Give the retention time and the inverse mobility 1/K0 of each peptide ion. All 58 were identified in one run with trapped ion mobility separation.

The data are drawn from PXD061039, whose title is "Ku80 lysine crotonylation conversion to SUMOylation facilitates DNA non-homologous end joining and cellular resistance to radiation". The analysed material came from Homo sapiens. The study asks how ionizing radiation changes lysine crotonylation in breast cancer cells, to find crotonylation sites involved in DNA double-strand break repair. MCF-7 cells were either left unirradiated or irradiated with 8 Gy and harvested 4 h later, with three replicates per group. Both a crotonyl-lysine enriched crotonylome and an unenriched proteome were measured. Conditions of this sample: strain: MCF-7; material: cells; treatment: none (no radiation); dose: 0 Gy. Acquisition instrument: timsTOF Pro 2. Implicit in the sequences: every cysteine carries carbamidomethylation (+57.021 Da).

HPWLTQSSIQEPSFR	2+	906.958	39.5	1.125
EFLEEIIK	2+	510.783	51.6	0.861
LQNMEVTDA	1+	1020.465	22.1	1.161
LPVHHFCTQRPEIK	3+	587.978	10.0	0.844
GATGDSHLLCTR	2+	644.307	7.8	0.971
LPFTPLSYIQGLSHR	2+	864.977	71.4	1.179
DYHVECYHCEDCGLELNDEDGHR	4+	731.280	23.9	0.953
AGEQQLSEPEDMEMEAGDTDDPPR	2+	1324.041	36.7	1.268
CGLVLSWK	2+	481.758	41.0	0.830
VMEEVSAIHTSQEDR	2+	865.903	15.0	1.123
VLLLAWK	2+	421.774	50.6	0.772
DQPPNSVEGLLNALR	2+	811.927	74.5	1.016
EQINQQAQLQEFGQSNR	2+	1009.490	26.0	1.154
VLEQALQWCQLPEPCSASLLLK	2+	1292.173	78.6	1.337
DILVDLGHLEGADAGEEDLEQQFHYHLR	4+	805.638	71.7	1.033
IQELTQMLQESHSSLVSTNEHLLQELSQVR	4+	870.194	78.7	0.956
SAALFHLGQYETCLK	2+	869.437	44.7	1.162
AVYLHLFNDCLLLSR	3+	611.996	52.0	0.854
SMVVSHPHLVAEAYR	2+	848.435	18.7	1.131
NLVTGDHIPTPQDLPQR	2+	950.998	37.8	1.157
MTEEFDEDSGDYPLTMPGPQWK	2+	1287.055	64.1	1.292
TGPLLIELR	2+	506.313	48.2	0.861
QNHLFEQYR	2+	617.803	11.4	0.921
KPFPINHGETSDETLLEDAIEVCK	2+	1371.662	51.9	1.353
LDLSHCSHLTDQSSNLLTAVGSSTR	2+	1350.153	46.2	1.348
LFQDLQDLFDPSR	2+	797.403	77.9	1.070
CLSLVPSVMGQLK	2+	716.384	61.7	1.034
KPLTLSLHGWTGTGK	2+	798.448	28.7	1.074
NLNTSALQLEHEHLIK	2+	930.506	32.2	1.212
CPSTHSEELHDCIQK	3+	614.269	6.3	0.886
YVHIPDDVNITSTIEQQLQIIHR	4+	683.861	75.2	0.949
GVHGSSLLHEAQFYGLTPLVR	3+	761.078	54.9	1.045
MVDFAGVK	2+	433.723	24.2	0.784
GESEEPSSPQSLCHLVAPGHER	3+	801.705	24.4	0.968
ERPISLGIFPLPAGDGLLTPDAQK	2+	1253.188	78.1	1.317
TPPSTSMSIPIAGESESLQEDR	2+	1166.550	47.4	1.251
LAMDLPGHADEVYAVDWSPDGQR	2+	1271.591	59.4	1.300
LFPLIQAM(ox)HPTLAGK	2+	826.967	44.8	1.152
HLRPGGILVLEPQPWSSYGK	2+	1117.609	50.8	1.256
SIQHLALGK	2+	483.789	10.0	0.851
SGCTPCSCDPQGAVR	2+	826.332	8.1	1.038
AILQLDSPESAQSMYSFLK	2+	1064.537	75.3	1.234
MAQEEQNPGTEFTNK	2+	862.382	14.1	1.071
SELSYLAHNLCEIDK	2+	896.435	49.9	1.131
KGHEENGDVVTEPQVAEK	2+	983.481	7.6	1.156
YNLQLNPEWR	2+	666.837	44.1	0.963
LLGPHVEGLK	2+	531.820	20.4	0.882
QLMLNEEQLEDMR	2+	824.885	47.5	1.077
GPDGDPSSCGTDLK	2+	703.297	8.3	0.966
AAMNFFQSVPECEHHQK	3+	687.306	26.3	0.871
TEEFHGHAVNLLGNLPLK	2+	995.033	46.7	1.220
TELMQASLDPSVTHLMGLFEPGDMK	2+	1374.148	81.4	1.351
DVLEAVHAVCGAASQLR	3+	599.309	58.4	0.915
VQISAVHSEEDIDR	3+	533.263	16.4	0.801
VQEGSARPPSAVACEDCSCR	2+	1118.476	8.9	1.205
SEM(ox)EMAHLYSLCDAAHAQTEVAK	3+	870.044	34.6	1.105
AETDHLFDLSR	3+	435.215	31.2	0.789
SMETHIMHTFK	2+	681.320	14.1	1.043